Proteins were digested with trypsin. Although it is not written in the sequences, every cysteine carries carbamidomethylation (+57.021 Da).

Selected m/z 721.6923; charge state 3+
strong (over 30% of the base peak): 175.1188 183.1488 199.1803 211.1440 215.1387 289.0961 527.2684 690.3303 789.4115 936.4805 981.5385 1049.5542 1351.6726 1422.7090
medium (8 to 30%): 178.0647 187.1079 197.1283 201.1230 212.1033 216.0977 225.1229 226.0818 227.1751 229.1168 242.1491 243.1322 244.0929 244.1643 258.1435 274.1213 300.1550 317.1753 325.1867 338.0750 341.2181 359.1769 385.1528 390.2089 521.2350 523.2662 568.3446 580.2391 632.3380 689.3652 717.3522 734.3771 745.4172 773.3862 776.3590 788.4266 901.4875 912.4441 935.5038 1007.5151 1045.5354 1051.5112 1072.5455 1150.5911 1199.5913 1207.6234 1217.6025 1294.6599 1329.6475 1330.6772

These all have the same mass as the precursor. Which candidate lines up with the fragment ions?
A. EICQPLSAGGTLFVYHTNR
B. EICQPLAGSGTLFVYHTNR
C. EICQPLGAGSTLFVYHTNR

Option B. How many b and y ions does each candidate match? 11 for A, 13 for B and 11 for C.

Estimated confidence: secure
Marked peaks: 175.1188 is y1; 390.2089 is y3; 527.2684 is y4; 690.3303 is y5; 789.4115 is y6; 936.4805 is y7; 1049.5542 is y8; 1150.5911 is y9; 1207.6234 is y10; 1294.6599 is y11; 1351.6726 is y12; 1422.7090 is y13; 243.1322 is b2; 225.1229 is b2-H2O; 385.1528 is b3-H2O; 215.1387 is a2; 183.1488 is int PL-CO; 211.1440 is int PL; 216.0977 is int TN; 242.1491 is int LAG; 274.1213 is int IC; 289.0961 is int CQ